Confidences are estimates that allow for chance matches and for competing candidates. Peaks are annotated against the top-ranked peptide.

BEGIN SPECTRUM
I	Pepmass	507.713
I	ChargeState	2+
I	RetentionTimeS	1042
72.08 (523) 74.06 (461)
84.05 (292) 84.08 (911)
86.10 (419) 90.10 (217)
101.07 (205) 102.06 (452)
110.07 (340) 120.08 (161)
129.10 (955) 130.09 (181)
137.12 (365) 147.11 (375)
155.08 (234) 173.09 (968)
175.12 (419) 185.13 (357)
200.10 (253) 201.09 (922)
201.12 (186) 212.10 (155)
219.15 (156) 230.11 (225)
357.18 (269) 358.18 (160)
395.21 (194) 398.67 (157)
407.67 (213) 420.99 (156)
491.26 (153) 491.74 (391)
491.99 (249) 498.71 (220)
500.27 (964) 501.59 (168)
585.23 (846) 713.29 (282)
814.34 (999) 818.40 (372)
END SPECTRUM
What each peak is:
- 74.06: T immonium
- 84.05: E-H2O immonium
- 101.07: Q immonium
- 102.06: E immonium
- 173.09: a2
- 185.13: y1
- 201.09: b2
- 357.18: y3
- 398.67: y6-H2O++
- 407.67: y6++
- 498.71: parent-H2O++
- 585.23: y4
- 713.29: y5
- 814.34: y6
First choice: AETQC[+125.0477]GDR[+10.0083]
Est. probability: 99%
Chemical formula: C32[13C]6H61N9[15N]4O17S; Explained intensity: 43%; Bonds covered: 5 of 7; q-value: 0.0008; Protein match: Protein ultraspiracle (usp, P20153); Position in protein: 250-257; Observed mass: 1013.411 Da

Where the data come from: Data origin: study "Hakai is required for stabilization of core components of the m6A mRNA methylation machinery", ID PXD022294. The sample was obtained from Drosophila melanogaster. The sample: strain: S2R+; material: cells; silac mix: Hakai knockdown (heavy) vs lacZ control knockdown (light), forward. Proteins were subjected to digestion with trypsin. Mass spectrometer: Q Exactive Plus. Fragmentation method: HCD.